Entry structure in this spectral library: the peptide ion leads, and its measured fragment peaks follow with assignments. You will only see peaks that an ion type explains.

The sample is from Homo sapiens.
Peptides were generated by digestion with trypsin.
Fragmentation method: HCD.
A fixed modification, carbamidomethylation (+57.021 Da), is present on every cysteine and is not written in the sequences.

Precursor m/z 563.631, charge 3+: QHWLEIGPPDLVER
102.055; 9 imm(E)
110.071; 17 imm(H)
159.092; 8 imm(W)
175.119; 25 y1
248.113; 11 b2-H2O
249.098; 14 b2-NH3
266.124; 12 b2
364.701; 12 y6²⁺
413.227; 40 y7²⁺
435.177; 15 b3-NH3
452.202; 11 b3
516.314; 30 y4
676.321; 13 b5-H2O
677.308; 15 b5-NH3
694.336; 21 b5
728.393; 100 y6
825.446; 22 y7
882.467; 20 y8
Certainty: 99%

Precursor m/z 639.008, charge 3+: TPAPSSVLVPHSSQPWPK
110.072; 23 imm(H)
129.102; 50 y1-H2O
130.086; 14 y1-NH3
141.102; 23 internal PA-CO
147.113; 26 y1
169.097; 21 internal PA
171.113; 36 a2
185.091; 11 internal PS
199.108; 54 b2
226.155; 12 y2-H2O
235.120; 16 internal PH
244.165; 54 y2
252.133; 15 b3-H2O
254.114; 12 internal PSS-H2O
270.145; 28 b3
272.124; 10 internal PSS
353.182; 15 internal PAPS
371.191; 18 internal PSSV
483.743; 9 y8²⁺
484.279; 22 internal PSSVL
523.264; 10 y9-H2O²⁺
532.270; 28 y9²⁺
549.294; 15 y15³⁺
549.629; 20 y15³⁺ 13C
583.346; 16 internal PSSVLV
742.382; 10 y6
753.420; 11 b8
823.438; 13 y15²⁺
829.416; 23 y7
966.476; 11 y8
1063.531; 100 y9
1162.595; 13 y10
Certainty: 99%

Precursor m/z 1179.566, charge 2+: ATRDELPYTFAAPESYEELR
120.081; 13 imm(F)
136.076; 14 imm(Y)
175.119; 89 y1
288.204; 86 y2
329.195; 13 b3
417.246; 36 y3
444.221; 53 b4
545.269; 11 a5
556.236; 16 b5-NH3
573.264; 57 b5
651.316; 12 internal PYTFAA
669.320; 15 b6-NH3
686.347; 48 b6
796.385; 54 y6
1005.446; 16 y8-NH3
1022.481; 50 y8
1093.518; 33 y9
1164.561; 26 y10
1170.557; 62 prec-H2O²⁺
1171.064; 100 prec-NH3²⁺
1194.576; 15 b10
1265.617; 22 b11
1308.656; 12 a12
1311.616; 17 y11
1336.659; 40 b12
1562.749; 20 b14
1672.786; 55 y14
1785.870; 16 y15
1914.922; 16 y16
1941.890; 11 b17
2070.944; 19 b18
Certainty: 99%